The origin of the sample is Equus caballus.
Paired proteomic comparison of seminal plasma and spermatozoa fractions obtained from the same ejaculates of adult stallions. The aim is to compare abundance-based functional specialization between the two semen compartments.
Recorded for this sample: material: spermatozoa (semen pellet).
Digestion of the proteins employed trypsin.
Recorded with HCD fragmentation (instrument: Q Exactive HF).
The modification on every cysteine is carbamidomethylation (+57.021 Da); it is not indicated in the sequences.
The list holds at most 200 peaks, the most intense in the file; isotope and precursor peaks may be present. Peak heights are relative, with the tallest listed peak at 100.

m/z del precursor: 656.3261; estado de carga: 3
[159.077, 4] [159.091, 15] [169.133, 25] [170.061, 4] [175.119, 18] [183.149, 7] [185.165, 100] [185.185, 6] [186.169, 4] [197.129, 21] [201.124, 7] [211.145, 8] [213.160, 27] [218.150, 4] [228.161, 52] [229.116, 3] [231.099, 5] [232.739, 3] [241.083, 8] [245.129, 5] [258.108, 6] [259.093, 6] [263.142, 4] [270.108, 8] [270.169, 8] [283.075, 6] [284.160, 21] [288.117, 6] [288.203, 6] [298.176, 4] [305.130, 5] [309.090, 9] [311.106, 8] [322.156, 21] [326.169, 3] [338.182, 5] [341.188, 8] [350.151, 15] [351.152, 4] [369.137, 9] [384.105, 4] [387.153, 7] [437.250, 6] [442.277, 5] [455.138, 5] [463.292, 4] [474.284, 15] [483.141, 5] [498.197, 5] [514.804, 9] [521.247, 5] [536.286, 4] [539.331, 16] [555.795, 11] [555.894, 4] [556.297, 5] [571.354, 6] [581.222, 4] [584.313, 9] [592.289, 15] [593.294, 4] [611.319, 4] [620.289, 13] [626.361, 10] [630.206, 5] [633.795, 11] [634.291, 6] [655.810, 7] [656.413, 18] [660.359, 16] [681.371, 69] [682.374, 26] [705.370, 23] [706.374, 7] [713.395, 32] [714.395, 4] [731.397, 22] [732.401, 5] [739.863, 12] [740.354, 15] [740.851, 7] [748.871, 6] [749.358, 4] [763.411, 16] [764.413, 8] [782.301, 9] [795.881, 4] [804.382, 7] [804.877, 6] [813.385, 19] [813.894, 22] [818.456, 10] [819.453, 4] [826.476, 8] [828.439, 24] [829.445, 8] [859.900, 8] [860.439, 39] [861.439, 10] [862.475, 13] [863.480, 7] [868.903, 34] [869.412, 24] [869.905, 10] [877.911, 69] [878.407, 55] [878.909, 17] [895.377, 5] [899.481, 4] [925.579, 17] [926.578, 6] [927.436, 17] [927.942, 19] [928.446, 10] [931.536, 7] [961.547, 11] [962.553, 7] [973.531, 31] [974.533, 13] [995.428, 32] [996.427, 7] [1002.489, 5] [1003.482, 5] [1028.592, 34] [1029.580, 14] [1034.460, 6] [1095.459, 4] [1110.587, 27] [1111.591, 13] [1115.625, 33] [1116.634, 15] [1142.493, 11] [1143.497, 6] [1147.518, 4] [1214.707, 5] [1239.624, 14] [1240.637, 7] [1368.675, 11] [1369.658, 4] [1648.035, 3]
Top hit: LVEEQEEHLEAWWLR
Match probability: 99%
Modified residues: none
Elemental formula: C90H131N23O27
Monoisotopic mass: 1965.9585 Da
Bonds covered: 14 of 14
Measured neutral mass: 1965.956 Da
Stretches of unproven order: none
Fragment ions: [(159.091, "imm W"), (175.119, "y1"), (185.165, "a2"), (186.169, "a2 M+1"), (213.160, "b2"), (288.203, "y2"), (369.137, "internal EEQ-H2O"), (387.153, "internal EEQ"), (474.284, "y3"), (555.795, "y8(2+)"), (556.297, "y8(2+) M+1"), (611.319, "y9-H2O(2+)"), (660.359, "y4"), (731.397, "y5"), (732.401, "y5 M+1"), (739.863, "y11-H2O(2+)"), (740.354, "y11-NH3(2+)"), (740.851, "y11-NH3(2+) M+1"), (748.871, "y11(2+)"), (804.382, "y12-H2O(2+)"), (804.877, "y12-H2O(2+) M+1"), (813.385, "y12(2+)"), (813.894, "y12(2+) M+1"), (860.439, "y6"), (861.439, "y6 M+1"), (868.903, "y13-H2O(2+)"), (869.412, "y13-H2O(2+) M+1"), (877.911, "y13(2+)"), (878.407, "y13(2+) M+1"), (878.909, "y13(2+) M+2"), (927.436, "y14(2+)"), (927.942, "y14(2+) M+1"), (928.446, "y14(2+) M+2"), (973.531, "y7"), (974.533, "y7 M+1"), (1110.587, "y8"), (1111.591, "y8 M+1"), (1239.624, "y9"), (1240.637, "y9 M+1"), (1368.675, "y10")]
Looks chimeric with: RFDGSGPYDFLSSPPLGR/3 at m/z 656.66, with y4 442.277, y5 539.331, y6 626.361, y7 713.395, y8 826.476, b10 1142.493